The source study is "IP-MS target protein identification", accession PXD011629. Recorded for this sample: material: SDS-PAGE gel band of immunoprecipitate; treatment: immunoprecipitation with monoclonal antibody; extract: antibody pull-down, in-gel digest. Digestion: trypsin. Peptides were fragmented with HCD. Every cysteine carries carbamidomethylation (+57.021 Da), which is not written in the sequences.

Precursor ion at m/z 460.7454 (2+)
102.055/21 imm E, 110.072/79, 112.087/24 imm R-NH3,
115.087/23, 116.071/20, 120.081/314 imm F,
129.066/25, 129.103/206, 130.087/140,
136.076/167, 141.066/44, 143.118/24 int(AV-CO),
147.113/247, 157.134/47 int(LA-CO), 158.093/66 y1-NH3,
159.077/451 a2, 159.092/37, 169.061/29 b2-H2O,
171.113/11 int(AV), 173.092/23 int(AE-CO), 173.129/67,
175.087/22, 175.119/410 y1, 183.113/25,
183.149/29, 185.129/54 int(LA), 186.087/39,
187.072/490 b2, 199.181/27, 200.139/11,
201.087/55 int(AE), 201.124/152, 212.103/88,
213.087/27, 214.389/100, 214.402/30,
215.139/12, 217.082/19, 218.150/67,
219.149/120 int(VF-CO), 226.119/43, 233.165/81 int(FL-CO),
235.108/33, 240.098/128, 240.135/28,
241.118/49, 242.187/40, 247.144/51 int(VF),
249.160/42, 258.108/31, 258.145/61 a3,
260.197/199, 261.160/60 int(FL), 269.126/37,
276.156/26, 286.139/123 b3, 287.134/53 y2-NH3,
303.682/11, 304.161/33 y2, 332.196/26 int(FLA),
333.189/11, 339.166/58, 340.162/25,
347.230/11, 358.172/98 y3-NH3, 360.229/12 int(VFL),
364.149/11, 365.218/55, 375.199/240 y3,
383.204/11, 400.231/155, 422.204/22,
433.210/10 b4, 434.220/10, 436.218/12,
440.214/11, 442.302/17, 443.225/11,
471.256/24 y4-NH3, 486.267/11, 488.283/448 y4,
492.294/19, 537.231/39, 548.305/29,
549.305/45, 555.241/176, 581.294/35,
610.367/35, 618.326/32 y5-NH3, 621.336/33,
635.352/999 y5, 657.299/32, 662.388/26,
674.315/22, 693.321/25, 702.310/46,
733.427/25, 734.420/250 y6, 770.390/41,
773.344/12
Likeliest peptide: DAVFLAER - near certain
Formula: C41H65N11O13; Error: -0.1 ppm; Explained intensity: 58%; Bonds covered: 6 of 7; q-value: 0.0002; Measured neutral mass: 919.476 Da; Order taken from the database: D1-A2